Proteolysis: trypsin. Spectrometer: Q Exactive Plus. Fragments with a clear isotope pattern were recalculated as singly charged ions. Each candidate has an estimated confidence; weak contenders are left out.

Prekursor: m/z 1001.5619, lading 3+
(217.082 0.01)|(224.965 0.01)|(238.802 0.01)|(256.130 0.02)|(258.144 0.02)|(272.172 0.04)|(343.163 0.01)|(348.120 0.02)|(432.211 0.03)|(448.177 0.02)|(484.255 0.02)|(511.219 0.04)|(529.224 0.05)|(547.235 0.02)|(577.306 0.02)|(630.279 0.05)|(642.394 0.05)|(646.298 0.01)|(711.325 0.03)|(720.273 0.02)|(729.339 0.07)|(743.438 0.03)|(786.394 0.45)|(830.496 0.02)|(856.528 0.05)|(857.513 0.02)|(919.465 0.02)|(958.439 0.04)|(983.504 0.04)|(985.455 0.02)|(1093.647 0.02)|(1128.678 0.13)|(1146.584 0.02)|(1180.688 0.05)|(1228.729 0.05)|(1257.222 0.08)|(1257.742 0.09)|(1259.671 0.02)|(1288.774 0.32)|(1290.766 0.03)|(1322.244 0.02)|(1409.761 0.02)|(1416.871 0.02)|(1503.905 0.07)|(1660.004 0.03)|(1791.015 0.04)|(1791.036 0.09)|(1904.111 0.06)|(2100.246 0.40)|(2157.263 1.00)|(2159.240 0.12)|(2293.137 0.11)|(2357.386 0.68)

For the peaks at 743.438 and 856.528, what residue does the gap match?
Peak-to-peak difference 113.090; matches leucine or isoleucine (L/I), residue mass 113.084.

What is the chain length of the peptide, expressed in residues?
Peptide length = 30 residues.

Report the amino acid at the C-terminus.
The residue is arginine (R).

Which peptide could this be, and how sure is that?
VSSSEGVTVGPVLMGVSKPVHVLTPIASVR
Confidence: very strong, 99%

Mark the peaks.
{"217.082": "SE internal", "256.130": "b3-H2O", "258.144": "GVT internal", "343.163": "b4-H2O", "529.224": "b6-H2O", "547.235": "b6", "642.394": "y6", "646.298": "b7", "729.339": "b8-H2O", "743.438": "y7", "830.496": "y16²⁺", "856.528": "y8", "1128.678": "y22²⁺", "1228.729": "y24²⁺", "1257.222": "y25²⁺", "1288.774": "y12", "1416.871": "y13", "1503.905": "y14", "1660.004": "y16", "1791.036": "y17", "1904.111": "y18", "2100.246": "y20", "2157.263": "y21", "2357.386": "y23"}